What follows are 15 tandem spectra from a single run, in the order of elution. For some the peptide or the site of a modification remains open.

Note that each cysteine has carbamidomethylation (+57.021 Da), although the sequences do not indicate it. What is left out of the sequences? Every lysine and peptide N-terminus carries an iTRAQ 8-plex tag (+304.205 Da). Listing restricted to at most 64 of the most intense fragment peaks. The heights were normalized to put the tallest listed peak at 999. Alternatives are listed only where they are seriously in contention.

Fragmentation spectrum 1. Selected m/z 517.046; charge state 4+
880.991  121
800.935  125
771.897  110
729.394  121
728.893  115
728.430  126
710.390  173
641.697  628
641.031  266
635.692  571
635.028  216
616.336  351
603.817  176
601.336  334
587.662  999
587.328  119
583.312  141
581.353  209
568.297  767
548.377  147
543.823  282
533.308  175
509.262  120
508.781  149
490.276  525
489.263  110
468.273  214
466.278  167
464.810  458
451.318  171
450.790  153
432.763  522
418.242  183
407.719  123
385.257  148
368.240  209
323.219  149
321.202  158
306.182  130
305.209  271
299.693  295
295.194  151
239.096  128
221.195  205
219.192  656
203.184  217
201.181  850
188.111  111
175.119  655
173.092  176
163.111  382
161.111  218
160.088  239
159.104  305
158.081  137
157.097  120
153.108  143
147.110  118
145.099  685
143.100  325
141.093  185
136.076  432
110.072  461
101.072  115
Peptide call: YKADDEKQR, probability 70%
Precursor neutral mass: 2064.155 Da
Peak annotations: 175.119 = y1, 490.276 = y5++, 432.763 = y4++, 136.076 = imm(Y), 601.336 = b5++, 543.823 = b4++, 468.273 = b1, 368.240 = y3++, 533.308 = y8+++, 450.790 = b2++, 583.312 = y7++, 101.072 = imm(Q)

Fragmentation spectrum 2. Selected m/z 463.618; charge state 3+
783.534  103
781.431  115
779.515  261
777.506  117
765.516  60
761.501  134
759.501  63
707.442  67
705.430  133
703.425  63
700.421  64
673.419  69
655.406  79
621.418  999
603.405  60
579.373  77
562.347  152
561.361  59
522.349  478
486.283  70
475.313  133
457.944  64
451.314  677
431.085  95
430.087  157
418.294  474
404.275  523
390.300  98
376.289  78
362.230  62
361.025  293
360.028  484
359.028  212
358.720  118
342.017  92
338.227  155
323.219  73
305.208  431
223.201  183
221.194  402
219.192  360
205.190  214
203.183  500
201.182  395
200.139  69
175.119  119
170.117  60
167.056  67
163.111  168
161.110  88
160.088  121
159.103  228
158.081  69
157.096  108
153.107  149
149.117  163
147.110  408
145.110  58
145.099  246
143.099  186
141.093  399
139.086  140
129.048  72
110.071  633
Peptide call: LPGTHQK, probability 65%
Precursor neutral mass: 1387.832 Da
Peak annotations: 451.314 = y1, 110.071 = imm(H), 418.294 = b1, 562.347 = y2-NH3, 358.720 = y3++, 390.300 = a1, 655.406 = b4-H2O, 579.373 = y2, 486.283 = y6++, 673.419 = b4, 457.944 = prec-NH3+++, 561.361 = y2-H2O

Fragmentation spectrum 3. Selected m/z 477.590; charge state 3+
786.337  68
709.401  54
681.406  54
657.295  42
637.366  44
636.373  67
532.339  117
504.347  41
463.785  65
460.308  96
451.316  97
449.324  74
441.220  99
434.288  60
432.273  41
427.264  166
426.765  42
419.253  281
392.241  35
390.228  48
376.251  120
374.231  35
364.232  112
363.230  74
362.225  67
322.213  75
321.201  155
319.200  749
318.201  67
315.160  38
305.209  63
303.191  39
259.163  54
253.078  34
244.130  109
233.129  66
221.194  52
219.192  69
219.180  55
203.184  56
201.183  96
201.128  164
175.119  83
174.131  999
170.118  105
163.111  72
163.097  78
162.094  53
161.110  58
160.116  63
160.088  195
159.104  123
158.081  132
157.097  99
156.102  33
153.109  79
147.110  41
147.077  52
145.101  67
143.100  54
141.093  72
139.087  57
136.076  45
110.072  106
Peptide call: NILETDHER, probability 75%
Precursor neutral mass: 1429.748 Da
Peak annotations: 419.253 = b1, 532.339 = b2, 110.072 = imm(H), 441.220 = y3, 175.119 = y1, 786.337 = y6, 657.295 = y5, 504.347 = a2

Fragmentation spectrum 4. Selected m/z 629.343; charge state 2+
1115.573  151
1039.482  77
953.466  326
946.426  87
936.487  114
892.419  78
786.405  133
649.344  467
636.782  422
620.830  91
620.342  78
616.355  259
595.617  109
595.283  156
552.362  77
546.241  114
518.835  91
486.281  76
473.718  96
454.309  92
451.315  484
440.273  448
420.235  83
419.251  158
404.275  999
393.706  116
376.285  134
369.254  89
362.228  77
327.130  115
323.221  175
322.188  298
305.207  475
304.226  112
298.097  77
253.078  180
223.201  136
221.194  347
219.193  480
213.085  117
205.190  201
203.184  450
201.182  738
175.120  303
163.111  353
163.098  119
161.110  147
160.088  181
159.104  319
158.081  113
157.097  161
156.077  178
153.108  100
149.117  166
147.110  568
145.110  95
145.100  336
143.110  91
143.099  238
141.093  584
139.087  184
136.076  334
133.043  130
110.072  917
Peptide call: NTLSSEFR, probability 30%
Precursor neutral mass: 1256.671 Da
Peak annotations: 175.120 = y1, 322.188 = y2, 616.355 = b3-NH3, 419.251 = b1, 936.487 = b6, 620.830 = prec-NH3++, 620.342 = prec-H2O++

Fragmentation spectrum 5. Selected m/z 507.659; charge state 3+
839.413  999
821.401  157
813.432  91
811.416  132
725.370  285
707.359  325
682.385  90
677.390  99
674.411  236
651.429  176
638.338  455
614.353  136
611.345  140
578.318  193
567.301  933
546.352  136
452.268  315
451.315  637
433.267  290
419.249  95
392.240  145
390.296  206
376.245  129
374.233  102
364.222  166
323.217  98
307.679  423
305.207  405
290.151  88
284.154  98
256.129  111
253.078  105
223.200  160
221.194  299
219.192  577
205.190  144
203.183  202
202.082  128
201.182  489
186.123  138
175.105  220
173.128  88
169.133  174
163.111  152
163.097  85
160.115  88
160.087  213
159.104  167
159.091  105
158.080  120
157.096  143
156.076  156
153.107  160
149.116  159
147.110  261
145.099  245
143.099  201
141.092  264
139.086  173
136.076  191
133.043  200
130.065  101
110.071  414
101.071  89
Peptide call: AGLQPVTVK, probability 75%
Precursor neutral mass: 1519.955 Da
Peak annotations: 451.315 = y1, 433.267 = b2, 674.411 = b4, 651.429 = y3, 546.352 = b3, 376.245 = b1, 101.071 = imm(Q)

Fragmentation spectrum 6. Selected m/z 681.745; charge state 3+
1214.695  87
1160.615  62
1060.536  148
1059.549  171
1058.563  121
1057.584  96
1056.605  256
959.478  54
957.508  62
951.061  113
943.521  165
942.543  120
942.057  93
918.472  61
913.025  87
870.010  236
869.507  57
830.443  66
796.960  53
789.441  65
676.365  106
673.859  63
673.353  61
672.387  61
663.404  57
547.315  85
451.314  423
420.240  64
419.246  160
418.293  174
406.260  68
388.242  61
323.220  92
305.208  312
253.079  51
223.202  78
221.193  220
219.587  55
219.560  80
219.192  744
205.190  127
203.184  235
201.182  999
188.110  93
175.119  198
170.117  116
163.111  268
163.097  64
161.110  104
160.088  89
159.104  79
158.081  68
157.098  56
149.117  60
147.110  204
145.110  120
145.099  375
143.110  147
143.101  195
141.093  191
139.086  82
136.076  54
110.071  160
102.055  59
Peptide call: NQELEELKK, probability 75%
Precursor neutral mass: 2042.213 Da
Peak annotations: 451.314 = y1, 676.365 = b3, 547.315 = b2, 789.441 = b4, 1160.615 = b7, 918.472 = b5, 102.055 = imm(E), 796.960 = b8++

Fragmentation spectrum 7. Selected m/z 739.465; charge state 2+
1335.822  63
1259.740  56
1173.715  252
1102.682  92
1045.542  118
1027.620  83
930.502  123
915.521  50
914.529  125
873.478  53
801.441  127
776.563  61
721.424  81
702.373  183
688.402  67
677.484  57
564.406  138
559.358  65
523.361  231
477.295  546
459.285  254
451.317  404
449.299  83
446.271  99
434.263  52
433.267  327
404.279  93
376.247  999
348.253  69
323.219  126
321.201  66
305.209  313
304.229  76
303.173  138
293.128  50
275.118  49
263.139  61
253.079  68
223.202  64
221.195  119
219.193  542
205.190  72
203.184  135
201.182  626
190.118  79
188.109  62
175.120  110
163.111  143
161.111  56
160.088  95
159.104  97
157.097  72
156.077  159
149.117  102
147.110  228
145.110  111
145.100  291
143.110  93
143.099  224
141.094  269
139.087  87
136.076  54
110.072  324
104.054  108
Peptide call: AGPGDVIIK, probability 85%
Modified residues: only the fixed ones; Molecular formula: C53[13C]14H116N16[15N]2O18; Matched intensity: 26%; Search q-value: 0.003; Organism: Penaeus vannamei; Precursor neutral mass: 1476.915 Da
Peak annotations: 376.247 = b1, 451.317 = y1, 433.267 = b2, 702.373 = b5, 564.406 = y2, 801.441 = b6, 914.529 = b7, 1102.682 = y8, 1027.620 = b8, 348.253 = a1, 776.563 = y4, 677.484 = y3

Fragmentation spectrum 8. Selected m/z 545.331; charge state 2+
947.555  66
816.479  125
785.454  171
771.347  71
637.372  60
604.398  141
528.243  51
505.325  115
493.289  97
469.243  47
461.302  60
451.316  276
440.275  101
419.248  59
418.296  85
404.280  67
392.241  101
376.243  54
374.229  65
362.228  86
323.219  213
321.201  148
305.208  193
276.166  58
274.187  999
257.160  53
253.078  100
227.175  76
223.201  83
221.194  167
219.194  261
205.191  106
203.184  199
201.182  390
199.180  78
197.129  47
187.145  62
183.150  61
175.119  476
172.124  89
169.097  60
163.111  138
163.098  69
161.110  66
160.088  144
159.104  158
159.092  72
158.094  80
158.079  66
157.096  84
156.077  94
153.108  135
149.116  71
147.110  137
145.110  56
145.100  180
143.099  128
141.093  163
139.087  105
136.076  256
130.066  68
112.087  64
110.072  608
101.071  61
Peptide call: SLVPDVR, probability 50%
Precursor neutral mass: 1088.647 Da
Peak annotations: 274.187 = y2, 175.119 = y1, 604.398 = b3, 816.479 = b5, 505.325 = b2, 392.241 = b1, 158.094 = y1-NH3, 112.087 = imm(R-NH3), 257.160 = y2-NH3, 469.243 = y4-NH3

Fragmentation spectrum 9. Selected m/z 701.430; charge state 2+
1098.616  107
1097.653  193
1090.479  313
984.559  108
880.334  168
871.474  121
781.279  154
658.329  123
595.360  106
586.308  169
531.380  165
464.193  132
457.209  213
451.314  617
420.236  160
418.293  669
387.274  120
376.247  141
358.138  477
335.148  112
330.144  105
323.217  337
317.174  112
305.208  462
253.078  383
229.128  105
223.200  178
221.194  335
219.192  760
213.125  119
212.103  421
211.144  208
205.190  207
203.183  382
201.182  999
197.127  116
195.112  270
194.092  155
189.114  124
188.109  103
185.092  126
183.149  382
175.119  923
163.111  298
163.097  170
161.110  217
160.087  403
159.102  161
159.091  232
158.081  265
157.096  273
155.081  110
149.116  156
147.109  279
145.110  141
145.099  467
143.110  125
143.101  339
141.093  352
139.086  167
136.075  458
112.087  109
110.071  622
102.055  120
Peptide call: LIFESGK, probability 30%
Precursor neutral mass: 1400.845 Da
Peak annotations: 418.293 = b1, 451.314 = y1, 305.208 = tag ion, 531.380 = b2, 871.474 = y5, 102.055 = imm(E), 984.559 = y6, 595.360 = y3

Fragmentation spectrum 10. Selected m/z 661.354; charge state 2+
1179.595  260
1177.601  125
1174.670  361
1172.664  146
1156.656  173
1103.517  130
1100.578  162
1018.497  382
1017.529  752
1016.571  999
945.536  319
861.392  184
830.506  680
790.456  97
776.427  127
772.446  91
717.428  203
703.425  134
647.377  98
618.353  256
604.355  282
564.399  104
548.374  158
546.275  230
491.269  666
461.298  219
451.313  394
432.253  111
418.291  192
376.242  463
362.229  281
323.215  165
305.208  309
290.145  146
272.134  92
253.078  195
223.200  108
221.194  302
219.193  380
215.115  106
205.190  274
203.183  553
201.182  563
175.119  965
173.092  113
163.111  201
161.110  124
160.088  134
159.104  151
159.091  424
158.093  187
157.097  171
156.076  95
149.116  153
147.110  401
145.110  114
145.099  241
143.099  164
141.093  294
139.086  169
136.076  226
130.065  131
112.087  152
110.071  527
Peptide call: GVWEAWNR, probability 70%
Precursor neutral mass: 1320.693 Da
Peak annotations: 175.119 = y1, 159.091 = imm(W), 305.208 = tag ion, 362.229 = b1, 546.275 = y4, 461.298 = b2, 158.093 = y1-NH3, 861.392 = y6, 112.087 = imm(R-NH3), 776.427 = b4, 647.377 = b3, 272.134 = y2-NH3

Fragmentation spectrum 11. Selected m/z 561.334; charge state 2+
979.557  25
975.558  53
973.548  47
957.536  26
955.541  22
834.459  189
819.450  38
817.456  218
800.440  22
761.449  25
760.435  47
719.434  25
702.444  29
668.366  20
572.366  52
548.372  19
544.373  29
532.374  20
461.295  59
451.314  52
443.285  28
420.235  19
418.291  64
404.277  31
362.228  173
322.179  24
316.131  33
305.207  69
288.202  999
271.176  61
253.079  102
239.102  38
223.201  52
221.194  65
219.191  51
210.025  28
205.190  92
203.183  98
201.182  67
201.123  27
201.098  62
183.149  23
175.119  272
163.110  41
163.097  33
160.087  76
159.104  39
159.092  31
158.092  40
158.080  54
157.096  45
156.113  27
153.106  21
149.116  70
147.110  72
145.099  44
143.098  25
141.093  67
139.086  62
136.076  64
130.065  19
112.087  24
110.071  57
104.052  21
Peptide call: GPIFDIR, probability 50%
Precursor neutral mass: 1120.653 Da
Peak annotations: 288.202 = y2, 175.119 = y1, 834.459 = b5, 362.228 = b1, 271.176 = y2-NH3, 572.366 = b3, 760.435 = y6, 158.092 = y1-NH3, 544.373 = a3, 719.434 = b4, 112.087 = imm(R-NH3)

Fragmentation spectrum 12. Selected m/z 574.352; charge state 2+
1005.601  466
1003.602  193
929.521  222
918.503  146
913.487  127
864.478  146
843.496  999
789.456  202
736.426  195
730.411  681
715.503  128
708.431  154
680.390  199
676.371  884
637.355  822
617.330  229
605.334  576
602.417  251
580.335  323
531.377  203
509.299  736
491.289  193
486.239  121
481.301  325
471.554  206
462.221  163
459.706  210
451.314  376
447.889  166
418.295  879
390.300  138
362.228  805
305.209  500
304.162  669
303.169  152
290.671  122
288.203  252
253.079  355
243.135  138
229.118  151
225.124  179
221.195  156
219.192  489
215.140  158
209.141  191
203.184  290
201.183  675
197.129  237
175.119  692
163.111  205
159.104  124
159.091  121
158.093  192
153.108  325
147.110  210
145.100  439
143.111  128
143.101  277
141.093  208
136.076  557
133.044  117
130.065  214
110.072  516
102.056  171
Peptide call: ILALEER, probability 80%
Precursor neutral mass: 1146.689 Da
Peak annotations: 418.295 = b1, 175.119 = y1, 730.411 = y6, 304.162 = y2, 602.417 = b3, 617.330 = y5, 531.377 = b2, 158.093 = y1-NH3, 102.056 = imm(E), 390.300 = a1, 715.503 = b4

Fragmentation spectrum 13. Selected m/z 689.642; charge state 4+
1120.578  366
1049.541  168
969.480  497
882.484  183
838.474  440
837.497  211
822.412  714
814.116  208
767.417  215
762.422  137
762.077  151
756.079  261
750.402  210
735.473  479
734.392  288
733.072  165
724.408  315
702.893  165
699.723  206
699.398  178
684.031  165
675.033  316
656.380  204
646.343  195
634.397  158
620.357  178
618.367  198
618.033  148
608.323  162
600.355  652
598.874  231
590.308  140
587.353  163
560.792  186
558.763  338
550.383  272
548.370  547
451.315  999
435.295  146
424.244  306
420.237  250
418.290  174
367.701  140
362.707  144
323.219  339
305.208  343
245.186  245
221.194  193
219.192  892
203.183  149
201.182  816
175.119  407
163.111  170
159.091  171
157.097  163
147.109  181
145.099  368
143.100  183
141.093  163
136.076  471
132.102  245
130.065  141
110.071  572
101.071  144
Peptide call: none found
Precursor neutral mass: 2754.539 Da

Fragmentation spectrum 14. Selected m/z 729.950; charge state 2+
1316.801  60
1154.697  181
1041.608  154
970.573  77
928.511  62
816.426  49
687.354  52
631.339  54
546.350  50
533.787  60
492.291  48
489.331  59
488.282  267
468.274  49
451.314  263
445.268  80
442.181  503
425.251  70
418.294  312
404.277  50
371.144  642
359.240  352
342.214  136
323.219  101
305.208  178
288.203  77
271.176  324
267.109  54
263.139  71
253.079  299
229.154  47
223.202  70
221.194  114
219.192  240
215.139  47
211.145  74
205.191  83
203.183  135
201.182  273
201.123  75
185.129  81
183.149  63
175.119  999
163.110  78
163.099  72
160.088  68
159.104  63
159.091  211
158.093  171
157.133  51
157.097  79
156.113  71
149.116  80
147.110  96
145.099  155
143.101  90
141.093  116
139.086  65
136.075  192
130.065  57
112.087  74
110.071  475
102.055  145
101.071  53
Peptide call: LAGIVASTPGLR, probability 65%
Precursor neutral mass: 1457.885 Da
Peak annotations: 175.119 = y1, 271.176 = y2-NH3, 418.294 = b1, 158.093 = y1-NH3, 1041.608 = y11, 288.203 = y2, 970.573 = y10, 112.087 = imm(R-NH3), 425.251 = y4-NH3, 489.331 = b2, 546.350 = b3

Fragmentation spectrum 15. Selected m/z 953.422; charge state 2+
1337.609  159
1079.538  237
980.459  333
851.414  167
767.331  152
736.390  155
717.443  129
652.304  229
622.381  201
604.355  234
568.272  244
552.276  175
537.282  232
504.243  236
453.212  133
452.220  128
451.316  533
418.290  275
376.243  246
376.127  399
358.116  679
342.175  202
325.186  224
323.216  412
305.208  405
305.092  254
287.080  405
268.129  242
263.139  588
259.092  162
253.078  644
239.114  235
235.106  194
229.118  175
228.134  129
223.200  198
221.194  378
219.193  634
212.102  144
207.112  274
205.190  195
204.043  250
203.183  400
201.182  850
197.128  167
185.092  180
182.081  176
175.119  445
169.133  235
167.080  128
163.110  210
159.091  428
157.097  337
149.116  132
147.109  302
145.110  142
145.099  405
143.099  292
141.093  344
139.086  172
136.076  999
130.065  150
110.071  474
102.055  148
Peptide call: none found
Precursor neutral mass: 1904.829 Da

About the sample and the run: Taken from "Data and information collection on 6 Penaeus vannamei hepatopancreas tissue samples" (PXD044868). Sample organism: Penaeus vannamei. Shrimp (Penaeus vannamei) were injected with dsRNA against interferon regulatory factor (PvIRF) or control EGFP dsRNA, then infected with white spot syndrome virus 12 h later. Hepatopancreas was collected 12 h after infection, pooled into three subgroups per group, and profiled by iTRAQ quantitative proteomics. The sample: material: hepatopancreas; treatment: white spot syndrome virus infection; time: 12 h post infection. Cleaved with trypsin. MS used: Q Exactive HF.